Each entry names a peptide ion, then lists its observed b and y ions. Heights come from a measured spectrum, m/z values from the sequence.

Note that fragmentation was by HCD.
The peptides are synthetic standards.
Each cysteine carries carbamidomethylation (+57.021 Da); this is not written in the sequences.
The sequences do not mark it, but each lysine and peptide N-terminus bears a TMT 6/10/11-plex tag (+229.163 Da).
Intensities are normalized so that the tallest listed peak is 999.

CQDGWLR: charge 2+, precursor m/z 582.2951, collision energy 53
175.119	999	y_1
288.203	100	y_2
390.201	420	b_1
474.282	20	y_3
518.259	140	b_2
531.304	350	y_4
633.286	509	b_3
646.331	30	y_5
690.308	250	b_4
774.389	10	y_6

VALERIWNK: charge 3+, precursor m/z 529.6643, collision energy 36
329.239	371	b_1
338.703	86	y_3^2
376.276	571	y_1
399.755	628	b_5^2
400.276	428	b_2
456.297	57	b_6^2
473.295	657	y_5^2
490.319	999	y_2
513.360	628	b_3
537.817	57	y_6^2
549.337	57	b_7^2
594.359	114	y_7^2
606.359	171	b_8^2
629.877	799	y_8^2
642.402	428	b_4
676.398	999	y_3
789.482	457	y_4
1074.626	29	y_6
1258.747	57	y_8

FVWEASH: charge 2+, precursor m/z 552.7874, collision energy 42
156.077	999	y_1
243.109	230	y_2
314.146	50	y_3
377.239	440	b_1
476.307	519	b_2
662.386	270	b_3
791.429	340	b_4
862.466	80	b_5

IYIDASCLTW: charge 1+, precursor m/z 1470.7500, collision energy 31
343.254	350	b_1
506.318	440	b_2
619.402	220	b_3
734.429	999	b_4
805.466	330	b_5
892.498	270	b_6
1052.528	440	b_7
1165.612	290	b_8
1266.660	200	b_9

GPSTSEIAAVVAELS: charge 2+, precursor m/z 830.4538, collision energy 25
219.134	45	y_2
419.214	30	y_4
518.282	30	y_5
572.324	999	b_4
788.399	45	b_6
901.483	60	b_7
972.520	60	b_8
1043.557	194	b_9
1142.625	209	b_10
1241.694	75	b_11
1312.731	30	b_12